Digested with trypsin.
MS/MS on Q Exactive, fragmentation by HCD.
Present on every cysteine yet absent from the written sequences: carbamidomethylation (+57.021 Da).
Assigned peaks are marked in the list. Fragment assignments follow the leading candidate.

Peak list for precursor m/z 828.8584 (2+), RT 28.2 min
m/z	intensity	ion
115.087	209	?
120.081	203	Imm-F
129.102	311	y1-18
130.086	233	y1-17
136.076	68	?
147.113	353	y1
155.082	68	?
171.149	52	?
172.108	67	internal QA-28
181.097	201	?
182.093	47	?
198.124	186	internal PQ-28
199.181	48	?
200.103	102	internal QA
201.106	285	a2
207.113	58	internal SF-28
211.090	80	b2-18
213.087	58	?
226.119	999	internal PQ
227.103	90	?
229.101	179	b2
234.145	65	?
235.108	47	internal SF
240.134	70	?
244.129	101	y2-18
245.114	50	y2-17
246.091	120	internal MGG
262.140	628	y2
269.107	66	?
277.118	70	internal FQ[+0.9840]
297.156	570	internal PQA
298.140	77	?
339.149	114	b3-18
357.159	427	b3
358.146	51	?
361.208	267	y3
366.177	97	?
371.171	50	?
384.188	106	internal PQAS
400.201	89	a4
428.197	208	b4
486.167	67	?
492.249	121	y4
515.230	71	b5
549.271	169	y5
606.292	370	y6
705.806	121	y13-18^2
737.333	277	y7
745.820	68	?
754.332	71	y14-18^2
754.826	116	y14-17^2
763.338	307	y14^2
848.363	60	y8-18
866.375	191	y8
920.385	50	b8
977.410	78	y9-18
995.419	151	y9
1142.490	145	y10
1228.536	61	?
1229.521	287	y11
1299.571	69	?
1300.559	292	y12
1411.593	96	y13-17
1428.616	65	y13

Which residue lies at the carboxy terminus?
Lysine, written K.

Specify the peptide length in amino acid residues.
15 residues long.

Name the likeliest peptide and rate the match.
1) MPQASFQ[+0.9840]EMGGMVDK (prob. 0.99)